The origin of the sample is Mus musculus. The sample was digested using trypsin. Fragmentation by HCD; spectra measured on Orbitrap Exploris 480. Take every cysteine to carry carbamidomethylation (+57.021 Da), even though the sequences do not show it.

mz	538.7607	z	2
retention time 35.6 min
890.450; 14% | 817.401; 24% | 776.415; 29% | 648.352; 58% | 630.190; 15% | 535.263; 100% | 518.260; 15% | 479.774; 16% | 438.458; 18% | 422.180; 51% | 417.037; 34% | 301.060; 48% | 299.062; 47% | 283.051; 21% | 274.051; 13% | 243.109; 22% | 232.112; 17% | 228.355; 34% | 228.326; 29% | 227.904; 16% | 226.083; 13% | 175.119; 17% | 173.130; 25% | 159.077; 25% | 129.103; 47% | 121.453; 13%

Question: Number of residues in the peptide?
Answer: The peptide is 9 residues long.

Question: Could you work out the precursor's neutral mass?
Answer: (m/z − 1.00728) × 2 = 1075.507 Da.

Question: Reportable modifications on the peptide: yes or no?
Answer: No reportable modification.

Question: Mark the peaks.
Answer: {"175.12": "y1", "422.18": "y3", "535.26": "y4", "648.35": "y5", "776.42": "y6", "890.45": "y7", "159.08": "a2"}

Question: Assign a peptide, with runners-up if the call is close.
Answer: GENQILSCR - almost certain

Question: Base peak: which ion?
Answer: m/z 535.263: y4, the last 4 residues (LSCR), charge 1+.

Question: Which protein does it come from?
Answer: Urea transporter 1 (Slc14a1, Q8VHL0), residues 13 to 21.